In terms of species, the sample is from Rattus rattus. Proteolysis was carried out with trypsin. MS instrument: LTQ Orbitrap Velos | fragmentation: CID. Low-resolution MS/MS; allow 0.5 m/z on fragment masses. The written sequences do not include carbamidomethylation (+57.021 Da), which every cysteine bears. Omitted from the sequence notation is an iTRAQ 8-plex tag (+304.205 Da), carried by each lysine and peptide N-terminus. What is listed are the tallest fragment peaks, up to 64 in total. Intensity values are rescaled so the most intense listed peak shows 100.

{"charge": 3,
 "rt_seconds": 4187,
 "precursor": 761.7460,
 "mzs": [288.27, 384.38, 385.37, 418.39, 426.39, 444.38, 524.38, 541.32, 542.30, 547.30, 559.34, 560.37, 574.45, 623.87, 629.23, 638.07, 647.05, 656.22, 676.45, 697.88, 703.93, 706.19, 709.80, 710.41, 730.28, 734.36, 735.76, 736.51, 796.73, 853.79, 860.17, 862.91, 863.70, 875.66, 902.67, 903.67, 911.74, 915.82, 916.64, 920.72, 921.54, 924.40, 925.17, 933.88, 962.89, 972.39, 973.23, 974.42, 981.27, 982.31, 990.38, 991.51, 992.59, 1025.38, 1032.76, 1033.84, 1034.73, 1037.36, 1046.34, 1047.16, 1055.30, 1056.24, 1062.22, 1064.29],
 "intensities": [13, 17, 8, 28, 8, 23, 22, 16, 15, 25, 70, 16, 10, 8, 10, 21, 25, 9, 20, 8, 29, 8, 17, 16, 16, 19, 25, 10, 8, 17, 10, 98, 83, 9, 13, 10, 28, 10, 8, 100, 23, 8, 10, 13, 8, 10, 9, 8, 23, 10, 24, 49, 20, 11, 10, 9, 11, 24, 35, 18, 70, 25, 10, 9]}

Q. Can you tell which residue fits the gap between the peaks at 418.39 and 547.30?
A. The spacing comes out at 128.91. That corresponds to glutamate (E), residue mass 129.04.

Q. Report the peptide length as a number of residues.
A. Length: 16 residues.

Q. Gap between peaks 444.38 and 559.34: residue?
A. The observed gap, 114.96, agrees with the residue mass of aspartate (D), 115.03.

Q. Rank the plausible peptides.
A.
  IEESIDRVYSLDDIRR 0.99

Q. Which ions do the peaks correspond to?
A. y(3) 444.38, y(4) 559.34, y(8) 1037.36, y(10)++ 647.05, b(1) 418.39, b(2) 547.30, b(3) 676.45, b(6) 991.51, b(7)++ 574.45, b(8)++ 623.87, b(12)++ 862.91, b(13)++ 920.72, b(15)++ 1055.30, y(4)-H2O 541.32, b(15)-H2O++ 1046.34, y(4) isotope 560.37, b(6) isotope 992.59

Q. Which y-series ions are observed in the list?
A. y3, y4, y8 and y10.

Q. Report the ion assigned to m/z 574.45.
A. The ion at m/z 574.45 is b(7)++, corresponding to the first 7 residues (IEESIDR), charge 2+.